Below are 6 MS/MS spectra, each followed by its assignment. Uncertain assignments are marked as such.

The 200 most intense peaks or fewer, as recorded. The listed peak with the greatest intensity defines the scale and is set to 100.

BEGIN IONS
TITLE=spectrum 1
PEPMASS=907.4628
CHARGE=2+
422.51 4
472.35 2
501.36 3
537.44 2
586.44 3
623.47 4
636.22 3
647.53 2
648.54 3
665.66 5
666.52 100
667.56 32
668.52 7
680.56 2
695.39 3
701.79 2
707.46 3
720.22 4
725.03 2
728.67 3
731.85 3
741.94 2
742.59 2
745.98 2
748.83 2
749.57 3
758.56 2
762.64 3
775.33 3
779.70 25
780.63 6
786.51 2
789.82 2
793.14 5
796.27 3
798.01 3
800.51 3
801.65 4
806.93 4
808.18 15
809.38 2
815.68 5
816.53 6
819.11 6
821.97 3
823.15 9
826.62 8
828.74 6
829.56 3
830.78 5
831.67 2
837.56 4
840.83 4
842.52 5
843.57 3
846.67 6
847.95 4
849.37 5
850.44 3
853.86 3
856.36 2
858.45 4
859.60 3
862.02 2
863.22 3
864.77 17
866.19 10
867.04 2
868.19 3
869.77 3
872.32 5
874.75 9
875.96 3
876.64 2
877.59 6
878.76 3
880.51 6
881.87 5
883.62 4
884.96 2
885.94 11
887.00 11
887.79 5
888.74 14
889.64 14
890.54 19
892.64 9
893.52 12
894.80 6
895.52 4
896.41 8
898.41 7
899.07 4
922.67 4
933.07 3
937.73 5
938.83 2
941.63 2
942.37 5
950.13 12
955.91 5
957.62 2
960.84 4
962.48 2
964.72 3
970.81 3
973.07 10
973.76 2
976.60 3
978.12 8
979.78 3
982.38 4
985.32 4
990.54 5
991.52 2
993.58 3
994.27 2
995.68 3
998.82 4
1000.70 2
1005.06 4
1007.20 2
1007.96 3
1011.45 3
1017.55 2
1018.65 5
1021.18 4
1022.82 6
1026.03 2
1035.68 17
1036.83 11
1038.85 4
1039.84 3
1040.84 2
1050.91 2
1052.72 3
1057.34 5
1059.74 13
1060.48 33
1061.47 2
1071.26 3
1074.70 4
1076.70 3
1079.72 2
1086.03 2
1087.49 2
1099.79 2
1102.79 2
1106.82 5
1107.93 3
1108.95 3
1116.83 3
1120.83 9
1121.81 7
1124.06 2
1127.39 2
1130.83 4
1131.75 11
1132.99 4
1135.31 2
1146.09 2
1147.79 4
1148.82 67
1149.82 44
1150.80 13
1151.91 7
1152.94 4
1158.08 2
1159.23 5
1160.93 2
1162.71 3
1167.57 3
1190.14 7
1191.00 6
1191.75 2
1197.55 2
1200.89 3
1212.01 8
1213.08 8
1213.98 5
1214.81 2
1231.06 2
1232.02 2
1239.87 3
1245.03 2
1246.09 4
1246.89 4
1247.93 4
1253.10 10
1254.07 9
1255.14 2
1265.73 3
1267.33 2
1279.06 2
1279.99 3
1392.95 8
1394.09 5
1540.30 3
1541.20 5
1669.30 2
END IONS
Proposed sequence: GIFW(diox)QEEIIPFFQK
Probability correct: 85%
Mass error: +1.3 ppm
Bond coverage: 5 of 13
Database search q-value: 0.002
Stretches of unproven order: G1-Q5, P10-F11, F12-K14
Assignments: y3 = 422.51 | b5-NH3 = 647.53 | y5-H2O = 648.54 | y5 = 666.52 | y5 isotope = 667.56 | y6 = 779.70 | y6 isotope = 780.63 | y7 = 892.64 | b8-NH3 = 1018.65 | b8 = 1035.68 | b8 isotope = 1036.83 | b9-NH3 = 1131.75 | b9 = 1148.82 | b9 isotope = 1149.82 | y9 = 1150.80 | y9 isotope = 1151.91 | b11 = 1392.95 | b11 isotope = 1394.09

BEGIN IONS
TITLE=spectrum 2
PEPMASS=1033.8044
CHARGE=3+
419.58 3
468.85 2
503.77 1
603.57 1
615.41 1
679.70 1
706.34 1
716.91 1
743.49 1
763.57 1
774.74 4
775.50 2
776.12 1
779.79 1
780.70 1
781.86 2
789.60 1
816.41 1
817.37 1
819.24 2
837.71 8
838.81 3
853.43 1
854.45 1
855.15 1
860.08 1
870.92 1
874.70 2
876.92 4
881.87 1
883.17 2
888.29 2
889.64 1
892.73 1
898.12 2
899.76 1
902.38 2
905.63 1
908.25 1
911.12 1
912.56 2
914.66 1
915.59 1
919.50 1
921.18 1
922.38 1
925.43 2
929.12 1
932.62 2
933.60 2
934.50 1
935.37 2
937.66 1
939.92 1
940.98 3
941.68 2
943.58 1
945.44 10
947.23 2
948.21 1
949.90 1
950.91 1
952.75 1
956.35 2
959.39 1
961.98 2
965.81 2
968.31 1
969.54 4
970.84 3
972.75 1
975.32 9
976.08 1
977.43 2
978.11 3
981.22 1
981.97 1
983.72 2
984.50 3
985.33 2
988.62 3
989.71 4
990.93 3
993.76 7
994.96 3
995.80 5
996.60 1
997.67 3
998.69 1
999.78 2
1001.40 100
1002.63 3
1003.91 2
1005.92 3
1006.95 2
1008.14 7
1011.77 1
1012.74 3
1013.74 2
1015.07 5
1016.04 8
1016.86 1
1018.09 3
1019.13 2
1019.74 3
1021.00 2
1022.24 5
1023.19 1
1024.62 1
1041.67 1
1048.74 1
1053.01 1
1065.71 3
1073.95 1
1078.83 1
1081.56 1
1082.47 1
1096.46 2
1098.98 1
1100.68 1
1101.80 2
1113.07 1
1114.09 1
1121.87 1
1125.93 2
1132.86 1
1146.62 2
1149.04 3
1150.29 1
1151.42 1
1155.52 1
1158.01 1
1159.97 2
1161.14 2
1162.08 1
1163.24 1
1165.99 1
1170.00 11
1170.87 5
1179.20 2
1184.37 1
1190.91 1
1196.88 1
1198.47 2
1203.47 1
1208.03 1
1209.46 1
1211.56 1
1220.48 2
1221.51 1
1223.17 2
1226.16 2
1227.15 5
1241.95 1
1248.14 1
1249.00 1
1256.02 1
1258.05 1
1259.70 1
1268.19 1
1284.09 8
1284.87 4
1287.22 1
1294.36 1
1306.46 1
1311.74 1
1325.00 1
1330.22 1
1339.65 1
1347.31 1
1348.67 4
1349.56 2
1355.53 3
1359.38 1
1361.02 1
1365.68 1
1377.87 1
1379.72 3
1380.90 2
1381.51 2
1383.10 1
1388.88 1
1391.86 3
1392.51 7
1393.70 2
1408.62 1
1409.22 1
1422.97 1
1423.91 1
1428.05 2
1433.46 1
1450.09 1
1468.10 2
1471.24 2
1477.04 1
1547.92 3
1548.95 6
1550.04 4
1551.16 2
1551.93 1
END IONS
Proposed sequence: ASSASEDIDENVEDEQ(deam)TNVEVPHLVSER
Probability correct: 40%
Other candidates: ASSASEDIDENVEDEQTN(deam)VEVPHLVSER, probability 35%; ASSASEDIDEN(deam)VEDEQTNVEVPHLVSER, probability 5%
Assignments for the first candidate: y15^2 = 876.92 | y26-H2O^3 = 975.32 | b19^2 = 1018.09 | y9 = 1065.71 | y10-H2O = 1146.62 | y20^2 = 1170.00 | y22^2 = 1284.09 | y23^2 = 1348.67 | y12 = 1379.72 | y12 isotope = 1380.90

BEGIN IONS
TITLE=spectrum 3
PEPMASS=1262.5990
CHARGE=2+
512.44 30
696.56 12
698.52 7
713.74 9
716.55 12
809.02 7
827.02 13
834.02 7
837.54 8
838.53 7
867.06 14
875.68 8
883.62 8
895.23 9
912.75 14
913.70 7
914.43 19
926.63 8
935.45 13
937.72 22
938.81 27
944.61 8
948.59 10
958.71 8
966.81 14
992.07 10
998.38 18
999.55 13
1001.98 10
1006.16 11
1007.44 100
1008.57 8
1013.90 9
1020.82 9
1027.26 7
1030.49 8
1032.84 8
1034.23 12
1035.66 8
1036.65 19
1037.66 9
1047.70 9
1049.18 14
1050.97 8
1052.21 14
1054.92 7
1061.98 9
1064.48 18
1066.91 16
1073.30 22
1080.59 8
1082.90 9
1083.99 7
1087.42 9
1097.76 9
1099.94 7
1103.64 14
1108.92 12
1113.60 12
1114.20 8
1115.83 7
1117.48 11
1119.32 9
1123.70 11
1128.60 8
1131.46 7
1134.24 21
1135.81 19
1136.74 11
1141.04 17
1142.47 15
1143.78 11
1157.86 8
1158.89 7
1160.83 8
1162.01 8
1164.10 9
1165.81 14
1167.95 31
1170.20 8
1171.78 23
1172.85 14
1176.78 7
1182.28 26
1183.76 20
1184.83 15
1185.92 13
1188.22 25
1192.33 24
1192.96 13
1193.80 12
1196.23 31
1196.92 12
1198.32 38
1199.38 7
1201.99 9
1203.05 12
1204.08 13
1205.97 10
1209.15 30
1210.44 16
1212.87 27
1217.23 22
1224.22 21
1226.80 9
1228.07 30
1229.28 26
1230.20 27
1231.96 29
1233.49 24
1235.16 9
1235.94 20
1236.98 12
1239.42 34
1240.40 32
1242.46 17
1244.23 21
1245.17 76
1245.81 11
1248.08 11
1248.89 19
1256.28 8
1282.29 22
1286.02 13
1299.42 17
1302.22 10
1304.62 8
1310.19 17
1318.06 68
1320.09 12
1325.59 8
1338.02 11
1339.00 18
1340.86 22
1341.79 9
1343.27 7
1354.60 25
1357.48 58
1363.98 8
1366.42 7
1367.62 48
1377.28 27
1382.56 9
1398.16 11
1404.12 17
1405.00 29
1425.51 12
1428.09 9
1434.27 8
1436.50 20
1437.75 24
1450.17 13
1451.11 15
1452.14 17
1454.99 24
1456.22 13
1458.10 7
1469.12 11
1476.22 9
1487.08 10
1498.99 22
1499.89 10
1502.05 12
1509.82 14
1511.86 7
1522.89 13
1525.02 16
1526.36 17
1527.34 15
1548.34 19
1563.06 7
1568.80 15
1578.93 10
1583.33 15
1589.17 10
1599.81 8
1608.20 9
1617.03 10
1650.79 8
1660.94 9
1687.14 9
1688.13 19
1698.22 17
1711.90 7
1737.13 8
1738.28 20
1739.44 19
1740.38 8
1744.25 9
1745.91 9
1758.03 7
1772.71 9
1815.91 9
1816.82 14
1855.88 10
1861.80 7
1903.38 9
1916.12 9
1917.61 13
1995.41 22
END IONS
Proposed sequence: unassigned

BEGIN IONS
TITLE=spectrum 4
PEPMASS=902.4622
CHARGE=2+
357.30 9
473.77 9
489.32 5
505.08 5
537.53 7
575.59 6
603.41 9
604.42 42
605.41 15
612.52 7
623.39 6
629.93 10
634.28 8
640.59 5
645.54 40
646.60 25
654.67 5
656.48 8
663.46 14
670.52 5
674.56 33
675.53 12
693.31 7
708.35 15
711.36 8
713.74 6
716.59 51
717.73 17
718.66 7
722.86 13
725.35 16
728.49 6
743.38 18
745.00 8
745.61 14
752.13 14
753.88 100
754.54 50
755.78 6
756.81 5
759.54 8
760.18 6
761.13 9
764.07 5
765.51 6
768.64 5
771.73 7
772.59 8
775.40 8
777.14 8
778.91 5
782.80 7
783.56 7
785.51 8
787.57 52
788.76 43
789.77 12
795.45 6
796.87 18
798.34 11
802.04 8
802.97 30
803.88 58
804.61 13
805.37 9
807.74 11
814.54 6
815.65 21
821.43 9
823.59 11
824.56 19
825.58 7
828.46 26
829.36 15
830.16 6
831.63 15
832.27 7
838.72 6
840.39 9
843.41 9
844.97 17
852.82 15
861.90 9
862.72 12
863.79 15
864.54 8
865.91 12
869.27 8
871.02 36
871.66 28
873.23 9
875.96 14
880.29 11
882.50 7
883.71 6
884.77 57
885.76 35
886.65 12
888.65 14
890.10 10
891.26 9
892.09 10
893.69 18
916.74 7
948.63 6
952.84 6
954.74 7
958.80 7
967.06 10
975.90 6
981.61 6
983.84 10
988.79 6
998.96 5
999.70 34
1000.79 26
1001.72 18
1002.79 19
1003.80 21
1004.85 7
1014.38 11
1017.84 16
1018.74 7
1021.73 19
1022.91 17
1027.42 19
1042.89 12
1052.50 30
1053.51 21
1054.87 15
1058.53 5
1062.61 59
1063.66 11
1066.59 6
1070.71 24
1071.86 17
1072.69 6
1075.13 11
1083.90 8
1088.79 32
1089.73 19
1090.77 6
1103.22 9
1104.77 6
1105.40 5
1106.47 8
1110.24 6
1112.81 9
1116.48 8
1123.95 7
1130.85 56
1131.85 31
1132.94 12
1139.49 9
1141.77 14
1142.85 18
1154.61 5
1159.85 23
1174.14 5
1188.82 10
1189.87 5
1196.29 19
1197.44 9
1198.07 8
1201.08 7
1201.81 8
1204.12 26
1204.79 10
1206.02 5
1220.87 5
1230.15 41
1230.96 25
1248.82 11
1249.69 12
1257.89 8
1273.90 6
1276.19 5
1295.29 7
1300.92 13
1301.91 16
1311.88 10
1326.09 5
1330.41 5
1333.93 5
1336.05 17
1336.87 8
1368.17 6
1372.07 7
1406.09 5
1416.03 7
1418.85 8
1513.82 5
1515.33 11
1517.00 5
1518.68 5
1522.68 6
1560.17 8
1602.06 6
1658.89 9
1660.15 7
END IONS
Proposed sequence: DGIM(ox)AAVETIAAN(deam)GNIVK
Probability correct: 70%
Other candidates: DGIM(ox)AAVETIAANGN(deam)IVK, probability 20%
Assignments for the first candidate: b6 = 575.59 | y6 = 645.54 | b7-H2O = 656.48 | b7 = 674.56 | b7 isotope = 675.53 | y7 = 716.59 | y7 isotope = 717.73 | b8-H2O = 785.51 | y8 = 787.57 | precursor-H2O^2 = 893.69 | b10-H2O = 999.70 | b10-H2O isotope = 1000.79 | b10 = 1017.84 | b10 isotope = 1018.74 | b11-H2O = 1070.71 | b11-H2O isotope = 1071.86 | b11 = 1088.79 | b11 isotope = 1089.73 | y11 = 1130.85 | y11 isotope = 1131.85 | b12-H2O = 1141.77 | b12 = 1159.85 | y12 = 1230.15 | y12 isotope = 1230.96 | y13 = 1300.92 | y14 = 1372.07

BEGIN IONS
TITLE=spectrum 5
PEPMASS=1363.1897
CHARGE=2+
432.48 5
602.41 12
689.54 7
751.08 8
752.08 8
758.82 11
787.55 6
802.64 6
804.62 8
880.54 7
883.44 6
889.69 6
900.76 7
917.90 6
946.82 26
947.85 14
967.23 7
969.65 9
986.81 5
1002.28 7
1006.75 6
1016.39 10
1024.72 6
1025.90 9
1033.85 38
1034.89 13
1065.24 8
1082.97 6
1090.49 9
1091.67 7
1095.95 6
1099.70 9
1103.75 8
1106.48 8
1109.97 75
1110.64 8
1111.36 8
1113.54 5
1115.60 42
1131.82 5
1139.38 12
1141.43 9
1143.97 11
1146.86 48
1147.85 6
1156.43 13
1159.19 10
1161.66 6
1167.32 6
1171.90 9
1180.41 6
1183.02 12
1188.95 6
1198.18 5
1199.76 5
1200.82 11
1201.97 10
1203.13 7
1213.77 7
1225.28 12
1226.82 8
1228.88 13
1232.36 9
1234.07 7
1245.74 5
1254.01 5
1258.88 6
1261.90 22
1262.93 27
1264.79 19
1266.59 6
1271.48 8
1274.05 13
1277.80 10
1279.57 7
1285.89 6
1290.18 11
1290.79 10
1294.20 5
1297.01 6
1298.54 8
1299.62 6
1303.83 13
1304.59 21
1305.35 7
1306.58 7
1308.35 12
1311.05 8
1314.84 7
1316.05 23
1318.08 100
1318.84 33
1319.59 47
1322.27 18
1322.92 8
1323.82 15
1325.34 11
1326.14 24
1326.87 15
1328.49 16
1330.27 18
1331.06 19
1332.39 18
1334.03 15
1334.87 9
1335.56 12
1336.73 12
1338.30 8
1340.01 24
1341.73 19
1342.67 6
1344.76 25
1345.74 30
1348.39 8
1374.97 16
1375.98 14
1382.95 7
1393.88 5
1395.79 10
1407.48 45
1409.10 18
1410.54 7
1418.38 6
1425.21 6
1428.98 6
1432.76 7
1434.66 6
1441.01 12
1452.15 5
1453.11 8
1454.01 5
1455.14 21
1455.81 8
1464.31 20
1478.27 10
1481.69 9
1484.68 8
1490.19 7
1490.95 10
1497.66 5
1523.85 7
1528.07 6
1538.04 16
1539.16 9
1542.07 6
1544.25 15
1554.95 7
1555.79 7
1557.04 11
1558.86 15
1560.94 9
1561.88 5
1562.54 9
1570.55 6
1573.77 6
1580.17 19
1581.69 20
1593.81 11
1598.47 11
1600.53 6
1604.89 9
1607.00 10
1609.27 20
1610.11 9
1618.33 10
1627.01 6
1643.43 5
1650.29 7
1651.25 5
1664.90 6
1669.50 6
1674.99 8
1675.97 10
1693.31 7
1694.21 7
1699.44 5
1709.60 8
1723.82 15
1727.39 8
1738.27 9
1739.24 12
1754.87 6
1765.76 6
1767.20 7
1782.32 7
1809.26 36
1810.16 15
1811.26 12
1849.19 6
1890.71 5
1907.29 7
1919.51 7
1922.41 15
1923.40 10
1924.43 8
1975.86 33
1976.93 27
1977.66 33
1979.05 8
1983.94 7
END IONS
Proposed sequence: PIDNGPPILAEAYLDISGSSINPSER
Probability correct: 99%
Mass error: +1.5 ppm
Bond coverage: 12 of 25
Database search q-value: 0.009
Stretches of unproven order: P1-N4, G5-I8, E11-A12, S20-R26
Assignments: y7 = 802.64 | b8 = 804.62 | y8 = 889.69 | b9-NH3 = 900.76 | b9 = 917.90 | y9 = 946.82 | y9 isotope = 947.85 | y10 = 1033.85 | y10 isotope = 1034.89 | y22^2 = 1143.97 | y11 = 1146.86 | y11 isotope = 1147.85 | b12-NH3 = 1171.90 | b12 = 1188.95 | y12 = 1261.90 | b13-H2O = 1334.03 | b13-H2O isotope = 1334.87 | y13 = 1374.97 | y13 isotope = 1375.98 | y14 = 1538.04 | y14 isotope = 1539.16 | b15 = 1580.17 | b16 = 1693.31 | b16 isotope = 1694.21 | y16 = 1738.27 | y16 isotope = 1739.24 | y17 = 1809.26 | y17 isotope = 1810.16 | b19-NH3 = 1907.29 | y18 = 1922.41 | y18 isotope = 1923.40

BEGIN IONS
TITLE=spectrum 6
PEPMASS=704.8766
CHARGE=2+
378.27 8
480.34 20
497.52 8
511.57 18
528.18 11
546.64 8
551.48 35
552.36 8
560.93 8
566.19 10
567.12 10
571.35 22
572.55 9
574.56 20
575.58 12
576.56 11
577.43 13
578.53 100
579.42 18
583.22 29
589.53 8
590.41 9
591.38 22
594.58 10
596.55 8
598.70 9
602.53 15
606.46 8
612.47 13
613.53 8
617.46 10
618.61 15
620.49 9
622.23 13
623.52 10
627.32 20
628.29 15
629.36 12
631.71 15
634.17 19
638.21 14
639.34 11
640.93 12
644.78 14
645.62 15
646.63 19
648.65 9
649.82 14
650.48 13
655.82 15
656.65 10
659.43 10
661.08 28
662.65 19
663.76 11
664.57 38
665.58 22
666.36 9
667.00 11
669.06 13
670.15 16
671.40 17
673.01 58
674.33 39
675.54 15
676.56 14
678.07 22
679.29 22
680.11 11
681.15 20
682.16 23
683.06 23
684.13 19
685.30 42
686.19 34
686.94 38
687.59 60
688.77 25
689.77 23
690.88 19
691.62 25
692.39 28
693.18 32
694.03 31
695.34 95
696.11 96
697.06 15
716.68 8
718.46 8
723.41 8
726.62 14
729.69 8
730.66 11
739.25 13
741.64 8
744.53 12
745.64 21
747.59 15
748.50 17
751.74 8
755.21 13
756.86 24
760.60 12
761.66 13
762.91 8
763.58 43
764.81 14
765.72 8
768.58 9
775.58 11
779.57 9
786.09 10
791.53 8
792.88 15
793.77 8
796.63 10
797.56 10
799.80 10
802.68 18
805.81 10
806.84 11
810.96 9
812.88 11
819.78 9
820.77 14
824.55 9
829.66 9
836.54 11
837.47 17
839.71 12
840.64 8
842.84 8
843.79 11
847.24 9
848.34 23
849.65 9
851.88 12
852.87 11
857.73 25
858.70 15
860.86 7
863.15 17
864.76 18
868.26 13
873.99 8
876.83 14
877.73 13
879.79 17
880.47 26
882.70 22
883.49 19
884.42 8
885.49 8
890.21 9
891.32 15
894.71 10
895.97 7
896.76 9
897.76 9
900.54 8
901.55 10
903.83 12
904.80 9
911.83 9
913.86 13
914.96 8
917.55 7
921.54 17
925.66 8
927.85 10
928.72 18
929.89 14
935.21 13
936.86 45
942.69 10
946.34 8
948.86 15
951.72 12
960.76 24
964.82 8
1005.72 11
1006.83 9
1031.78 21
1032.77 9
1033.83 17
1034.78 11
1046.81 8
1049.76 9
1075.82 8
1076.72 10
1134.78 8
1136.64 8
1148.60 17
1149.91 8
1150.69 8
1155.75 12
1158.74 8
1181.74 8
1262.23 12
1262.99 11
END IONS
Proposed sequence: unknown

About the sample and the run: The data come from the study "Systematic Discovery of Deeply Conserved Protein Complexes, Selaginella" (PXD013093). The sample was prepared from Selaginella moellendorffii. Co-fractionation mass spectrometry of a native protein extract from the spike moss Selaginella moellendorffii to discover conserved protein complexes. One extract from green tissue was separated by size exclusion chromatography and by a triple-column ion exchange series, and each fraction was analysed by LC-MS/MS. Protease: trypsin. Which instrument? Orbitrap Fusion Lumos. Fragment tolerance: 0.5 m/z.